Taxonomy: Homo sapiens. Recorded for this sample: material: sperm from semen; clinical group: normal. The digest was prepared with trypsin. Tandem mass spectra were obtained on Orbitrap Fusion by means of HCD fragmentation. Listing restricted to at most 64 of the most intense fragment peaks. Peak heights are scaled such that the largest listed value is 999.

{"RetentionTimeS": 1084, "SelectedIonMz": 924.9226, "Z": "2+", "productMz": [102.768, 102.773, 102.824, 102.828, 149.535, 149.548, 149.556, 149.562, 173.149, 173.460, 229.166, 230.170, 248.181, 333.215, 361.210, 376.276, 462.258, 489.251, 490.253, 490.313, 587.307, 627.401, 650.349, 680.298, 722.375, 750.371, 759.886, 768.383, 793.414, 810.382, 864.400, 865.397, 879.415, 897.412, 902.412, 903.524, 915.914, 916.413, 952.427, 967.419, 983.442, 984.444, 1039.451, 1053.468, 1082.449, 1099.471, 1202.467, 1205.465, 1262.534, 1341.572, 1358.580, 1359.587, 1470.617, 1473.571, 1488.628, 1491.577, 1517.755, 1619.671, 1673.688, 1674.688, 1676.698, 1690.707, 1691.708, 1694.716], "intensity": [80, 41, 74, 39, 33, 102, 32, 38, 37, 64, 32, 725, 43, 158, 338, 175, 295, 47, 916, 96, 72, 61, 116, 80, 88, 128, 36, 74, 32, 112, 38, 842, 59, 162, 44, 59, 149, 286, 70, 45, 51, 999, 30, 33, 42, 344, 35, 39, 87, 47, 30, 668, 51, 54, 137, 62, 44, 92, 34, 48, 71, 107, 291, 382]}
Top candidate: [TMT6plex]-MEPYN[Deamidated]SSC[Carbamidomethyl]C[Carbamidomethyl]NK[TMT6plex] (confidence 99%)
PTMs: a TMT 6/10/11-plex tag on the N-terminus, deamidation on N5, carbamidomethylation on C8, carbamidomethylation on C9 and a TMT 6/10/11-plex tag on K11 | Monoisotopic mass: 1847.8258 Da | Mass error: +2.6 ppm | Residues whose order the peaks leave open: C9-N10
Peak identities: 376.276 (y1); 650.349 (y3); 810.382 (y4); 897.412 (y5); 984.444 (y6); 1099.471 (y7); 1262.534 (y8); 1359.587 (y9); 680.298 (y9++); 1488.628 (y10); 361.210 (b1); 490.253 (b2); 587.307 (b3); 750.371 (b4); 865.397 (b5); 952.427 (b6); 1039.451 (b7); 1473.571 (b10); 967.419 (y6-NH3); 1082.449 (y7-NH3); 1341.572 (y9-H2O); 1470.617 (y10-H2O); 333.215 (a1); 462.258 (a2); 722.375 (a4); 915.914 (p-H2O++); 916.413 (p-NH3++); 230.170 (intact tag)